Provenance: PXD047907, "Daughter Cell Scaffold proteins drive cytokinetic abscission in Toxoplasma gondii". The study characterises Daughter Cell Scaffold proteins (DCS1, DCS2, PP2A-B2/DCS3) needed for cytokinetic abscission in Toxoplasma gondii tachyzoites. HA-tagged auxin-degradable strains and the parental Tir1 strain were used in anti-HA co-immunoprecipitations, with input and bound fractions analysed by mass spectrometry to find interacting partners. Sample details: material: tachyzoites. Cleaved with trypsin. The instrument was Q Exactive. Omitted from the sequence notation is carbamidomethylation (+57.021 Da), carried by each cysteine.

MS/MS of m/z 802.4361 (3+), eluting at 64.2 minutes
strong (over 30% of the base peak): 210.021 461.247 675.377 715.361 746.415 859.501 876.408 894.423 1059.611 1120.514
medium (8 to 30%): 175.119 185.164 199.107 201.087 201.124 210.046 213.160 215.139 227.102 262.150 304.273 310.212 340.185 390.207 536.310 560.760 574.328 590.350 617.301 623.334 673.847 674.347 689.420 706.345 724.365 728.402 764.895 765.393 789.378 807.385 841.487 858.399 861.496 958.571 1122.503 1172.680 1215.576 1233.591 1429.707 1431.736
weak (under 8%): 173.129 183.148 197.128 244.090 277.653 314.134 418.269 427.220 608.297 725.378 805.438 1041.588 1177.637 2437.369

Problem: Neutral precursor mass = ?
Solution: Using (m/z − 1.00728) × 3, the mass is 2404.286 Da.

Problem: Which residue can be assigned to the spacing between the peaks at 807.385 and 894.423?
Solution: The gap is 87.038, which matches serine (S), residue mass 87.032.

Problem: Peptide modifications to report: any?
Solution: The answer is no.

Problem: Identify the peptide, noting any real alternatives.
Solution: TPSSFSSLSPELLTVLATLAQSR
Confidence: near certain

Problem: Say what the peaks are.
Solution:
internal SL-CO: 173.129
y1: 175.119
internal VL-CO: 185.164
internal LT-H2O: 197.128
b2: 199.107
internal SL: 201.124
internal VL: 213.160
internal LT: 215.139
internal PE: 227.102
y2: 262.150
internal SPE: 314.134
internal PEL: 340.185
y3: 390.207
internal LSPE: 427.220
y4: 461.247
y5: 574.328
y6: 675.377
y7-H2O: 728.402
y7: 746.415
b8-H2O: 789.378
b8: 807.385
y8-H2O: 841.487
y8: 859.501
b9-H2O: 876.408
b9: 894.423
y9: 958.571
y10-H2O: 1041.588
y10: 1059.611
b11: 1120.514
y11: 1172.680
b12-H2O: 1215.576
b12: 1233.591
b14-H2O: 1429.707

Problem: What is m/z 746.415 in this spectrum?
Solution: The peak at m/z 746.415 comes from y7, that is, the last 7 residues (ATLAQSR), charge 1+.

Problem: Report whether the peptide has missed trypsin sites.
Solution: None.

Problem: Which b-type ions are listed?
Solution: b2, b8, b9, b11 and b12.